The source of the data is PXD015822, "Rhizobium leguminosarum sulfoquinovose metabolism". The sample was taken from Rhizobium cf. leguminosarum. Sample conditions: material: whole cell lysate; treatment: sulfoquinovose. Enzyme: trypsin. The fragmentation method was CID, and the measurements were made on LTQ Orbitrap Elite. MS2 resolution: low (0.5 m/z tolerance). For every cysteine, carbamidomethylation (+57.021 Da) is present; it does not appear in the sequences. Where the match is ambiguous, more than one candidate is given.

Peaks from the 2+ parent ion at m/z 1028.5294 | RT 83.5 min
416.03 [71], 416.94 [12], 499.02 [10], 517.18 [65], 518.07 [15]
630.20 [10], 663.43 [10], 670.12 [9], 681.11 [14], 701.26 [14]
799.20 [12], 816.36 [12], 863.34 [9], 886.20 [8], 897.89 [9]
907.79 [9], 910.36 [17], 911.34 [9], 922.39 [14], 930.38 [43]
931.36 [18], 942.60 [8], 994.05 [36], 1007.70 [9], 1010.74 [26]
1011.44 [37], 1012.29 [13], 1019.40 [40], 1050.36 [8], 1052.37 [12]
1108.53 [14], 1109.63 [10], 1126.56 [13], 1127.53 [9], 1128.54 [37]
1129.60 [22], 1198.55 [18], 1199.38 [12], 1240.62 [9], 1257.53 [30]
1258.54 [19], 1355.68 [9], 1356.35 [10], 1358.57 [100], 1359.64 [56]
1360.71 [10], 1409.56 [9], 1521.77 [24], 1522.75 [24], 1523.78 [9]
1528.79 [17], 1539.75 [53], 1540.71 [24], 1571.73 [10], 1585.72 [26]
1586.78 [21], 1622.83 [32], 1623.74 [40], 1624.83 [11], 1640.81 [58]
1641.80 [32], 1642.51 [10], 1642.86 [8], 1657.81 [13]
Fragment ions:
y4	416.03
y5 +T	517.18
y6 +I	630.20
y7 +A	701.26
y8 +D	816.36
y9 +N	930.38
y11 +VV	1128.54
y12 +E	1257.53
y13 +T	1358.57
y15 +GI	1528.79
y16 +G	1585.72
y19++ +LNA	942.60
b12	1126.56
b13 +N	1240.62
b14 +D	1355.68
b16 +AI	1539.75
b17 +T	1640.81
b10-H2O	910.36
b12-H2O	1108.53
b15-NH3	1409.56
b16-H2O	1521.77
b16-NH3	1522.75
b17-H2O	1622.83
b17-NH3	1623.74
prec-H2O++	1019.40
y4 isotope	416.94
y5 isotope	518.07
y9 isotope	931.36
b12-H2O isotope	1109.63
b12 isotope	1127.53
y11 isotope	1129.60
y12 isotope	1258.54
y13 isotope	1359.64
b16-NH3 isotope	1523.78
b16 isotope	1540.71
y16 isotope	1586.78
b17-NH3 isotope	1624.83
b17 isotope	1641.80
Best match: ATLNAGGITEVVNDAITPGDK (99%)
Elemental formula: C87H146N24O33
Monoisotopic mass: 2055.0484 Da
Error: -2.0 ppm
Share of listed intensity explained: 75%
Backbone bonds with an ion: 12 of 20
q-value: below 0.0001
Residues the ladder does not order: A1-T2, L3-A5, G7-I8, P18-K21